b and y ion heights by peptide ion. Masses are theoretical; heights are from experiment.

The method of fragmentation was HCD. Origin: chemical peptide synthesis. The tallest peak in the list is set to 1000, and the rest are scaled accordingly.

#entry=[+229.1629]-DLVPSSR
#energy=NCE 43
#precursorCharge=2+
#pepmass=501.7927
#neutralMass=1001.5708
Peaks
175.119   830 (y1)
262.151   110 (y2)
345.197   890 (b1)
349.183   40 (y3)
446.236   470 (y4)
458.281   1000 (b2)
545.304   100 (y5)
557.350   790 (b3)
654.402   20 (b4)
658.388   440 (y6)
741.434   50 (b5)

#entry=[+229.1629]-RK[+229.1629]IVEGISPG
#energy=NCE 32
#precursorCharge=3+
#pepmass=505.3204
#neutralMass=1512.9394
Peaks
173.092   710 (y2)
260.124   130 (y3)
478.344   20 (b4++)
542.866   80 (b5++)
571.377   390 (b6++)
627.919   490 (b7++)
671.435   1000 (b8++)
1141.746   40 (b6)

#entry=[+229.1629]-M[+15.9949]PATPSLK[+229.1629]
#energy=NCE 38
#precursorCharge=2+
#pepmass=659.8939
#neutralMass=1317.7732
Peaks
337.226   50 (y4++)
376.276   420 (y1)
377.206   710 (b1)
387.750   40 (y5++)
471.795   50 (y7++)
474.258   10 (b2)
489.360   140 (y2)
545.295   50 (b3)
576.392   60 (y3)
646.343   100 (b4)
673.445   1000 (y4)
774.492   180 (y5)
830.428   10 (b6)
845.529   50 (y6)
942.582   600 (y7)

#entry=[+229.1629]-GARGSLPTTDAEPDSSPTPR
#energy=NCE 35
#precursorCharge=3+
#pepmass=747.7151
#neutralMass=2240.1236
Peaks
175.119   50 (y1)
257.669   20 (b3++)
272.172   60 (y2)
329.695   40 (b5++)
386.237   70 (b6++)
428.712   140 (y8++)
434.764   60 (b7++)
470.272   110 (y4)
485.288   60 (b8++)
535.811   60 (b9++)
557.304   90 (y5)
593.325   1000 (b10++)
628.843   320 (b11++)
644.336   570 (y6)
658.383   10 (b5)
693.365   680 (b12++)
741.891   20 (b13++)
759.363   110 (y7)
771.467   80 (b6)
799.405   280 (b14++)
842.921   40 (b15++)
856.416   810 (y8)
886.437   80 (b16++)
969.568   20 (b8)
985.458   140 (y9)
1034.013   20 (b19++)
1056.496   260 (y10)
1171.523   90 (y11)
1185.642   100 (b10)
1256.680   50 (b11)
1272.570   60 (y12)
1373.618   30 (y13)
1385.722   100 (b12)
1470.671   50 (y14)

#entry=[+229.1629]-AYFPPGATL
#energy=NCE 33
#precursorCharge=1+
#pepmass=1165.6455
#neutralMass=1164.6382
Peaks
301.207   210 (b1)
458.261   140 (y5)
464.271   660 (b2)
555.314   1000 (y6)
611.339   870 (b3)
702.382   40 (y7)
708.392   80 (b4)
862.466   50 (b6)
933.503   50 (b7)
1034.551   20 (b8)

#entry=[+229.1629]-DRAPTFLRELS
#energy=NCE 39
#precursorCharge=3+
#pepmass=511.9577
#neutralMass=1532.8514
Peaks
106.050   200 (y1)
219.134   60 (y2)
251.153   1000 (b2++)
286.671   110 (b3++)
345.197   260 (b1)
385.722   190 (b5++)
433.243   30 (y7++)
459.256   540 (b6++)
481.769   30 (y8++)
501.298   50 (b2)
504.278   130 (y4)
515.798   360 (b7++)
572.335   70 (b3)
595.338   220 (y10++)
617.362   270 (y5)
764.430   390 (y6)
865.478   280 (y7)
917.504   50 (b6)
962.531   310 (y8)
1030.588   50 (b7)
1033.568   70 (y9)